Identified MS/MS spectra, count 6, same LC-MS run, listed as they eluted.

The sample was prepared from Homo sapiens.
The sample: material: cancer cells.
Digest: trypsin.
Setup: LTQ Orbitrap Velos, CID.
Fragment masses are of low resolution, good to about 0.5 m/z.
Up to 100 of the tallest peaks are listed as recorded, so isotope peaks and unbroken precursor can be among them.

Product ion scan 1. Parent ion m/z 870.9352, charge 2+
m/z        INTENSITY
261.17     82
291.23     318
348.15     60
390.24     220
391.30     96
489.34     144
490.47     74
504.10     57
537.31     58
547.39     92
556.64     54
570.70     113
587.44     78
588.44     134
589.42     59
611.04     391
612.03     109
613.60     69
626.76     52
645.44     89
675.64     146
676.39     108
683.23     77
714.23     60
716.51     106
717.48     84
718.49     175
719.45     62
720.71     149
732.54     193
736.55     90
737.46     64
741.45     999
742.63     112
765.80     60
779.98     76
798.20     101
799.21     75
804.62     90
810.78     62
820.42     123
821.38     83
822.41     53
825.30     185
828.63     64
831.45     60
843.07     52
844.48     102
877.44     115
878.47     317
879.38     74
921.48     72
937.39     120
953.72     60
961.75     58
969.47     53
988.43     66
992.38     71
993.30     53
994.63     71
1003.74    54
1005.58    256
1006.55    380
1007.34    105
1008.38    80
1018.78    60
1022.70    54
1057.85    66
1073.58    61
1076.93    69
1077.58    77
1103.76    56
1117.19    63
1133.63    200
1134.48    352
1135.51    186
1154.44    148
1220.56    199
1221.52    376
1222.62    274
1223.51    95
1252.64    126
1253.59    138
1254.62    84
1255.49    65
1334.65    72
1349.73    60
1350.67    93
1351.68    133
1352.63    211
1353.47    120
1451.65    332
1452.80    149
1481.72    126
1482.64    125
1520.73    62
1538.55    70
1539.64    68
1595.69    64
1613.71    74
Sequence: FIMESGAKGCEVVVSGK
Conf.: good
Lower-ranked matches: none
Protein: Small ribosomal subunit protein uS3 (RPS3, P23396)
Interpreted peaks: y3 +SGK (291.23), y4 +V (390.24), y5 +V (489.34), y6 +V (588.44), y7 +E (717.48), y8 +C (820.42), y9 +G (877.44), y10 +K (1005.58), y12 +GA (1133.63), y13 +S (1220.56), y13^2+ (611.04), y14 +E (1349.73), y14^2+ (675.64), b2 +FI (261.17), b9 (921.48), b12 +CEV (1252.64), b13 +V (1351.68), b13^2+ (676.39), b7-18 (718.49), b10-18 (1006.55), b13-17 (1334.65), b15-17 (1520.73), y6 13C (589.42), b7-18 13C (719.45), y8 13C (821.38)

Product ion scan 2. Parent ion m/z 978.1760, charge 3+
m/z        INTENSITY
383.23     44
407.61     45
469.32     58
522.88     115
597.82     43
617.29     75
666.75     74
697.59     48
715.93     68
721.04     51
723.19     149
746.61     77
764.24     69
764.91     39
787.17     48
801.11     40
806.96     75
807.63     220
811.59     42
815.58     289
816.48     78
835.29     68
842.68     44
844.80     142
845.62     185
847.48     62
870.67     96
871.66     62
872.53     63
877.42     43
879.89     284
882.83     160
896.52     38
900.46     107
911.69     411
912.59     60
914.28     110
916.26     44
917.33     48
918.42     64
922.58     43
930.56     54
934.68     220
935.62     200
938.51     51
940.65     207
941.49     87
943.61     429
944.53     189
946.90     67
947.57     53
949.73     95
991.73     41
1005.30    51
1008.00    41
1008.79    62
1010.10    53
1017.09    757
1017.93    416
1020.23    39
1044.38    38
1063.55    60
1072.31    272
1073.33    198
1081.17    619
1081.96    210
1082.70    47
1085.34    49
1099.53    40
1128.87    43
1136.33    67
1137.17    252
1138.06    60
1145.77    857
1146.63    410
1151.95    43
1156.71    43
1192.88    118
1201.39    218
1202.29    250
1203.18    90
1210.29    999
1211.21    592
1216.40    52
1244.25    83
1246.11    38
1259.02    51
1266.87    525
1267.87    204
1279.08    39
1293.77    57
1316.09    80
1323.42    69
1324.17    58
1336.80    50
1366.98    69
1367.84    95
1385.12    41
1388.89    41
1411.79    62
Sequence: ISSLLEEQFQQGKLLACIASRPGQCGR
Conf.: good
Lower-ranked matches: none
Protein: Small ribosomal subunit protein eS8 (RPS8, P62241)
Interpreted peaks: y6 (617.29), y10^2+ (522.88), y14^2+ (723.19), y15^2+ +K (787.17), y16^2+ +G (815.58), y17^2+ +Q (879.89), y18^2+ +Q (943.61), y19^2+ +F (1017.09), y20^2+ +Q (1081.17), y21^2+ +E (1145.77), y22^2+ +E (1210.29), y23^2+ +L (1266.87), y23^3+ (844.80), y24^2+ +L (1323.42), y24^3+ (882.83), y25^3+ +S (911.69), y26^3+ +S (940.65), b8 (900.46), y17-18^2+ (870.67), b4-18 (383.23), y9-17 or b26-18^3+ (914.28), y18-18^2+ or y26-18^3+ (934.68)

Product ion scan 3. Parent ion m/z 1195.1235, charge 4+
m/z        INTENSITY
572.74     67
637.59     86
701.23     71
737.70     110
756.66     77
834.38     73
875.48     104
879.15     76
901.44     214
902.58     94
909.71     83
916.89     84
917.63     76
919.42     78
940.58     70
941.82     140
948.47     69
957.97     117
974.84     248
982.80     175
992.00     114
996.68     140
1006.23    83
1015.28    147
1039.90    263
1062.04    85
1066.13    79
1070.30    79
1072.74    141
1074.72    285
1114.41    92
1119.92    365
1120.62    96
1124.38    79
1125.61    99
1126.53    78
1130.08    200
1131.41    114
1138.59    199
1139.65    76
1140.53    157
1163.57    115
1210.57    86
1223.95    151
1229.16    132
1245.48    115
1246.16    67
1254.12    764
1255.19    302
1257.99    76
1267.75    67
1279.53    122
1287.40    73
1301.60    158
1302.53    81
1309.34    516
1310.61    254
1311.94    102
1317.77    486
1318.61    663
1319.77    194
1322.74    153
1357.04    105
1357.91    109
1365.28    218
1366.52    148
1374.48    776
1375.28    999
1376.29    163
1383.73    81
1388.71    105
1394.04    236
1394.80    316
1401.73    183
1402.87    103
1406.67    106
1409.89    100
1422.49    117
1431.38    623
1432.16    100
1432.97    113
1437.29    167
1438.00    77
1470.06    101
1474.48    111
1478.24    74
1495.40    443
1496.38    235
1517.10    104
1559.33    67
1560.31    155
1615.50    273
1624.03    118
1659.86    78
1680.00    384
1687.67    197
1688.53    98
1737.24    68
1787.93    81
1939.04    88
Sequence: M(ox)TSPQLEWTLQTLLEQLNEDELKSFKSLLWAFPLEDVLQK
Conf.: good
Lower-ranked matches: none
Modifications: oxidation on M1
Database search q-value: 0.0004
Protein: NACHT, LRR and PYD domains-containing protein 7 (NLRP7, Q8WX94)
Interpreted peaks: y21^2+ (1254.12), y22^2+ +E (1318.61), y22^3+ (879.15), y23^2+ +N (1375.28), y35^3+ (1406.67), b36^3+ (1431.38), y22-18^2+ (1309.34), b26^2+ or y26^2+ (1560.31), b15 or y30^2+ (1787.93)

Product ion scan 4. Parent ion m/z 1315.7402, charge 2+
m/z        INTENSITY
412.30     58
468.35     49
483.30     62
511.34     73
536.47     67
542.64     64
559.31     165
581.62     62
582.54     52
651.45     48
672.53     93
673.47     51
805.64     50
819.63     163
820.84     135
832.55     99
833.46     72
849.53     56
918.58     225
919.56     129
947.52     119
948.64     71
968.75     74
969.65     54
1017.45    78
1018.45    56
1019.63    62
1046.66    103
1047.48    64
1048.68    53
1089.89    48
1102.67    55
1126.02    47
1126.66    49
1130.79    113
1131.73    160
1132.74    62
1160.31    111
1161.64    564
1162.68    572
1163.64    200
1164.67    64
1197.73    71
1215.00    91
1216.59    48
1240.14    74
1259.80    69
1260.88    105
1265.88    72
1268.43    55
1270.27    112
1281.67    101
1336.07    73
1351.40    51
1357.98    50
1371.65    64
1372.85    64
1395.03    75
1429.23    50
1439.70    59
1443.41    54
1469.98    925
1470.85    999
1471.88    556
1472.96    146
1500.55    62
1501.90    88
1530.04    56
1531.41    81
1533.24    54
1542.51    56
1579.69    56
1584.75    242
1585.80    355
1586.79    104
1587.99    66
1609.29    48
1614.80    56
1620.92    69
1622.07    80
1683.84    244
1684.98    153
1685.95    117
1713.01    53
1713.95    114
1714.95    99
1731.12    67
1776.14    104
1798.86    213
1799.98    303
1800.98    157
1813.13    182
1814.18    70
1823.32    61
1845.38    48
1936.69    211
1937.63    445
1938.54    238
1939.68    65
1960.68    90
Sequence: AQLVVIAHDVDPIELVVFLPALCR
Conf.: good
Lower-ranked matches: none
Protein: Large ribosomal subunit protein eL8 (RPL7A, P62424)
Interpreted peaks: y5 (559.31), y6 +L (672.53), y7 +F (819.63), y8 +V (918.58), y9 +V (1017.45), y10 +L (1130.79), y11 +E (1259.80), y12 +I (1372.85), y13 +P (1469.98), y14 +D (1584.75), y15 +V (1683.84), y16 +D (1798.86), y17^2+ +H (968.75), b4 (412.30), b5 +V (511.34), b8 +IAH (832.55), b9 +D (947.52), b10 +V (1046.66), b11 +D (1161.64), b13 +PI (1371.65), b16 +ELV (1713.01), a5 (483.30), y6 13C (673.47), b9 13C (948.64), y9 13C (1018.45), b10 13C (1047.48), y13 13C (1470.85), y15 13C (1684.98)

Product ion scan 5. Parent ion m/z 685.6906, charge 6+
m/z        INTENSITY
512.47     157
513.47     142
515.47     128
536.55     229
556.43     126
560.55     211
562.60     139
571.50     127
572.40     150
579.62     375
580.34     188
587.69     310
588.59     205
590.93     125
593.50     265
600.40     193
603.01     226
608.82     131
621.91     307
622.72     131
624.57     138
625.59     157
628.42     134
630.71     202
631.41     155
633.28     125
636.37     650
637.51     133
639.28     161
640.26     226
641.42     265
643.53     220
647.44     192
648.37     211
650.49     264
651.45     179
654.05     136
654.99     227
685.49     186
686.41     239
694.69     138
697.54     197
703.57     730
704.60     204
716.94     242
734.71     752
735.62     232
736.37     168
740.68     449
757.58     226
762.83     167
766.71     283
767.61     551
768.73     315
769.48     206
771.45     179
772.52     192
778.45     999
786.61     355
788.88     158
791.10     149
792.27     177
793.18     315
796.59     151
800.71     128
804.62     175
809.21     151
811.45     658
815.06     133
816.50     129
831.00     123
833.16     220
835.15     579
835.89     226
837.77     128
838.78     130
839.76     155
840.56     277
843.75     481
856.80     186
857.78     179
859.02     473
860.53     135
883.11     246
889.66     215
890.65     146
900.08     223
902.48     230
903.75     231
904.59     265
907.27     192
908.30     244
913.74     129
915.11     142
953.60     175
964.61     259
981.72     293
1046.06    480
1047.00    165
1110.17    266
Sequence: KGNYAERVGAGAPVYMAAVLEYLTAEILELAGNAARDNK
Conf.: good
Lower-ranked matches: none
Modifications: none
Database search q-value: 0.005
Interpreted peaks: y15^2+ (793.18), y19^2+ (1046.06), b15^2+ (767.61), b19^2+ (953.60)

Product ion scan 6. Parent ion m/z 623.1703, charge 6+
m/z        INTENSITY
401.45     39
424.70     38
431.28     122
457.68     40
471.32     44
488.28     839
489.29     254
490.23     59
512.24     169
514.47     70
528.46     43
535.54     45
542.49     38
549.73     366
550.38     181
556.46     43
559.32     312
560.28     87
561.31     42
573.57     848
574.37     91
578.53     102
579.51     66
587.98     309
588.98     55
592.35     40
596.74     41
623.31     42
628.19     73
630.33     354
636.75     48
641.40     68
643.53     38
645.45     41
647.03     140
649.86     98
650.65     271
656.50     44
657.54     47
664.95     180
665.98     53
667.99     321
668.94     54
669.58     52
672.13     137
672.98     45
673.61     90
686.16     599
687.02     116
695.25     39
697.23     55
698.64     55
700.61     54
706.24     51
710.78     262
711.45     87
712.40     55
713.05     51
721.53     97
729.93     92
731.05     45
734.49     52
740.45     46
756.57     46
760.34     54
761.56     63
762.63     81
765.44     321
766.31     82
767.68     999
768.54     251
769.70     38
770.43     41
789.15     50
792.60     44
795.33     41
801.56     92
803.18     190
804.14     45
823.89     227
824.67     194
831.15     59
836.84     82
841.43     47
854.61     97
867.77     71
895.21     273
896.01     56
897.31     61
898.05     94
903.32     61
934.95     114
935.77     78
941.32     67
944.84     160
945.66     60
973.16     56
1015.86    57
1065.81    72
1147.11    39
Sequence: KGNYAERVGAGAPVYLAAVLEYLTAEILELAGNAAR
Conf.: firm
Lower-ranked matches: none
Modifications: none
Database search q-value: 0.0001
Interpreted peaks: y4 (431.28), y5 +G (488.28), y6 +A (559.32), y8 +EL (801.56), y13^2+ (664.95), y14^2+ +L (721.53), b12^2+ (587.98), b14^2+ +PV (686.16), b15^2+ +Y (767.68), b16^2+ +L (823.89), b18^2+ +AA (895.21), b19^2+ +V (944.84), b19^3+ (630.33), b20^3+ +L (667.99), b22^3+ +EY (765.44), y15^2+ or b23^3+ (803.18), y5 13C (489.29), y6 13C (560.28)